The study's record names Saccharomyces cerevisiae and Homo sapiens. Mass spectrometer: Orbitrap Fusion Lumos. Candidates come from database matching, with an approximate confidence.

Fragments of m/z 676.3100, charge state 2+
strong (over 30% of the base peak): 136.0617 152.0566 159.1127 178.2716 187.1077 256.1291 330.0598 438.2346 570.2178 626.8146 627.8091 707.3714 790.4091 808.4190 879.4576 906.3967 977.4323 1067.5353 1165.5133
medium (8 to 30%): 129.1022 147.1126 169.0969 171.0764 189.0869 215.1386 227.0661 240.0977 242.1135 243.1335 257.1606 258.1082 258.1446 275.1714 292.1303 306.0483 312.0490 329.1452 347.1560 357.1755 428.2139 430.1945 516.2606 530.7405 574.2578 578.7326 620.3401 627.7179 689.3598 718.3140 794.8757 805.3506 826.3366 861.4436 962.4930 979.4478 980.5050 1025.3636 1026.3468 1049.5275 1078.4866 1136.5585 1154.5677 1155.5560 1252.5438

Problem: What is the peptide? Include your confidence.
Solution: VSSTATSS[Phospho]IYQK
Probability: 95%
Competing matches: none in contention

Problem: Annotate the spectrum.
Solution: y1-18 at 129.10, y1 at 147.11, a2 at 159.11, b2-18 at 169.10, int. ST-18 at 171.08, b2 at 187.11, int. ST at 189.09, b3-18 at 256.13, y2-18 at 257.16, y2-17 at 258.14, y2 at 275.17, int. YQ at 292.13, int. SSTA at 347.16, b4-18 at 357.18, b5-18 at 428.21, y3 at 438.23, y9-18(2+) at 530.74, y10-18(2+) at 574.26, y5-98 at 620.34, y6-98 at 707.37, y5 at 718.31, y6 at 805.35, y7-98 at 808.42, y8-98 at 879.46, y7 at 906.40, y8 at 977.43, y9-98 at 980.51, y10-98 at 1067.54, y9 at 1078.49, y11-98 at 1154.57, y11-98+i at 1155.56, y10 at 1165.51, y11 at 1252.54